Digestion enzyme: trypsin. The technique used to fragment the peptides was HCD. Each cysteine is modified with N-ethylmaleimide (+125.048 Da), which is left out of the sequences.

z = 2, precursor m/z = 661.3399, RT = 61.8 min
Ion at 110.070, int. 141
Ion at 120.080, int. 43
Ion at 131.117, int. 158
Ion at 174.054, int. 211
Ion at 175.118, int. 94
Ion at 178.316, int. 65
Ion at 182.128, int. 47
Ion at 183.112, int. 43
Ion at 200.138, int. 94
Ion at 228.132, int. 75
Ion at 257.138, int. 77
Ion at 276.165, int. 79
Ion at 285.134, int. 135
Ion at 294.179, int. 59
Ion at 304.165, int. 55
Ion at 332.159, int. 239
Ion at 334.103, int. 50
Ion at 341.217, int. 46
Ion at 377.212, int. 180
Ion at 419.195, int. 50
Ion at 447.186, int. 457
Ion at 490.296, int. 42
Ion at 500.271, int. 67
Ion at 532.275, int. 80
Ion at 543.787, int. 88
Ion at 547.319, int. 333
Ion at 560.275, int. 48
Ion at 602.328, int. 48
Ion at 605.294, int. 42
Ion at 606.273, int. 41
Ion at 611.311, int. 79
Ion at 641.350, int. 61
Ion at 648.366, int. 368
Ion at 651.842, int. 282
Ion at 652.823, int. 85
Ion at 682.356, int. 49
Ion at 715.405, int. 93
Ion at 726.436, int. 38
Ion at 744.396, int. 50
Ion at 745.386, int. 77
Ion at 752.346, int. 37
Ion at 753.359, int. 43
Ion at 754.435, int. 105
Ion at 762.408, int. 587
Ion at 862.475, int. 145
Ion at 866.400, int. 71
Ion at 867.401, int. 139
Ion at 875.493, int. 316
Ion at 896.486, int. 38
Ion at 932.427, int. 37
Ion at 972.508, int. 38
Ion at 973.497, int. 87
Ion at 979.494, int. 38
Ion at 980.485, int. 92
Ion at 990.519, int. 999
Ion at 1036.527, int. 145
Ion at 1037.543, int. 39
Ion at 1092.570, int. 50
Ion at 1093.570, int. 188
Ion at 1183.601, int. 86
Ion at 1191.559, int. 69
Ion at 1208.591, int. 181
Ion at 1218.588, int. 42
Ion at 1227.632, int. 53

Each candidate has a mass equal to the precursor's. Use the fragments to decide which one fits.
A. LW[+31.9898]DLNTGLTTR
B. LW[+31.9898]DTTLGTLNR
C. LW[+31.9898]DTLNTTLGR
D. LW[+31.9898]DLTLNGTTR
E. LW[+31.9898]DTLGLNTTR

A = LW[+31.9898]DLNTGLTTR.

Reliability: 0.90
Ion assignments: {"175.118": "y1", "276.165": "y2", "377.212": "y3", "490.296": "y4", "547.319": "y5", "648.366": "y6", "762.408": "y7", "875.493": "y8", "990.519": "y9", "1208.591": "y10", "332.159": "b2", "447.186": "b3", "560.275": "b4", "744.396": "y7-H2O", "745.386": "y7-NH3", "972.508": "y9-H2O", "973.497": "y9-NH3", "1191.559": "y10-NH3", "304.165": "a2", "419.195": "a3", "532.275": "a4", "652.823": "precursor-NH3 2+", "200.138": "internal-LN-CO", "228.132": "internal-LN", "334.103": "internal-W[+31.9898]D"}